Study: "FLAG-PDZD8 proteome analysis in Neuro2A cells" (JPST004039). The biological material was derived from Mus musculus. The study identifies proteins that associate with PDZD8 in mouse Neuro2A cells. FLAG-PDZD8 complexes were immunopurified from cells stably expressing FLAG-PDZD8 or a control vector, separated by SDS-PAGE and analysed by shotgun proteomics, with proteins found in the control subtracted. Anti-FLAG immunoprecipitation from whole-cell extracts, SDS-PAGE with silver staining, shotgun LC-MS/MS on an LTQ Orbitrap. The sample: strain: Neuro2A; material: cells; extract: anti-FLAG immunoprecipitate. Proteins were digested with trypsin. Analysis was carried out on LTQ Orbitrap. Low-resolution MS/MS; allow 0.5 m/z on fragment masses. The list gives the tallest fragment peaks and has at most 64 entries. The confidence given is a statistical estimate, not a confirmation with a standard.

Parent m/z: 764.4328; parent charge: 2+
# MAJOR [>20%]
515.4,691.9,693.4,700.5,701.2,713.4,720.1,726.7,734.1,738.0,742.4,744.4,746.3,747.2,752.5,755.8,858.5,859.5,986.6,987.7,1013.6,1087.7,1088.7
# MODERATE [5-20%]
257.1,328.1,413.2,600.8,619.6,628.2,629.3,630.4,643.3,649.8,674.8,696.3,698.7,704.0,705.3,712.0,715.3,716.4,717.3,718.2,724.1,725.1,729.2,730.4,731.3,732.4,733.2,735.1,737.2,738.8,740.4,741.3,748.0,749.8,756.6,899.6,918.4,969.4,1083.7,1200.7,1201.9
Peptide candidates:
1. AANAITKNNDLVRK (almost certain)
Theoretical neutral mass: 1526.8529 Da | Share of listed intensity explained: 33% | From protein: Tropomodulin-3 (Tmod3, Q9JHJ0) | Position in protein: 331-344 | Protein's organism: Mus musculus | Measured neutral mass: 1526.851 Da | Residues whose order the peaks leave open: L11-K14
Interpreted peaks: 515.4 is y4 | 630.4 is y5 | 744.4 is y6 | 858.5 is y7 | 986.6 is y8 | 1087.7 is y9 | 1200.7 is y10 | 693.4 is y12^2 | 257.1 is b3 | 328.1 is b4 | 1013.6 is b10 | 413.2 is a5 | 755.8 is prec-H2O^2 | 859.5 is y7 isotope | 987.7 is y8 isotope | 1088.7 is y9 isotope